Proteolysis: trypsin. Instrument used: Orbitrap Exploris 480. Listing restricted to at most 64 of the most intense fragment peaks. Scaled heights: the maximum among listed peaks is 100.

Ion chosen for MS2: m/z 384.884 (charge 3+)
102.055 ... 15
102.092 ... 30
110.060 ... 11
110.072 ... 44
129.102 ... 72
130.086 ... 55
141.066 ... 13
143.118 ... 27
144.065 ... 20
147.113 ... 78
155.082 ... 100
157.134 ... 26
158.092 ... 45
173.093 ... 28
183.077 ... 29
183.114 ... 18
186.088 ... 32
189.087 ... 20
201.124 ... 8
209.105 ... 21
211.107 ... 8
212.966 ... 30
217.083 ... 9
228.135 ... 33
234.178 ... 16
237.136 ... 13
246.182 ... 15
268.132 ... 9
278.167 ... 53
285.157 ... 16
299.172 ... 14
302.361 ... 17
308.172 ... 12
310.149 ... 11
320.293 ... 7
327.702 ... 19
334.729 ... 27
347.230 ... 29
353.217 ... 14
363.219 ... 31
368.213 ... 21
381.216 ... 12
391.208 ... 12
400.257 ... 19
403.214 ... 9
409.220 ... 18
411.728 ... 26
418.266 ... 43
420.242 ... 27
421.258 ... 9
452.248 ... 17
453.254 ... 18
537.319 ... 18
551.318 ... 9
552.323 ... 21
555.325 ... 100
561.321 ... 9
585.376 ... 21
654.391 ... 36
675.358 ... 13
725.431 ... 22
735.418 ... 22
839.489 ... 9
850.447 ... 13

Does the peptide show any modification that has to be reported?
No, none to report.

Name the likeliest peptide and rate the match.
* EALNAVHATVK - high

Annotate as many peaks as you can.
a(1) (102.06) | imm. H (110.07) | y(1)-H2O (129.10) | y(1)-NH3 (130.09) | y(1) (147.11) | NA-CO internal (158.09) | a(2) (173.09) | b(2)-H2O (183.08) | NA internal (186.09) | y(4)-NH3++ (201.12) | HA internal (209.11) | LN internal (228.14) | VH internal (237.14) | y(2) (246.18) | y(5)++ (278.17) | NAV internal (285.16) | ALN internal (299.17) | AVH internal (308.17) | HAT internal (310.15) | y(6)++ (327.70) | y(3) (347.23) | y(7)++ (363.22) | y(4)-H2O (400.26) | VHAT internal (409.22) | y(8)-NH3++ (411.73) | y(4) (418.27) | y(8)++ (420.24) | y(5)-H2O (537.32) | y(5) (555.33) | y(6) (654.39) | y(7) (725.43)

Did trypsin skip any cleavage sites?
Zero.

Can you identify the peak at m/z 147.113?
m/z: 147.113 | Ion: y(1) | Description: the last residue (K), charge 1+

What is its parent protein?
Glycerol-3-phosphate dehydrogenase, mitochondrial (GUT2, P32191), residues 610 to 620.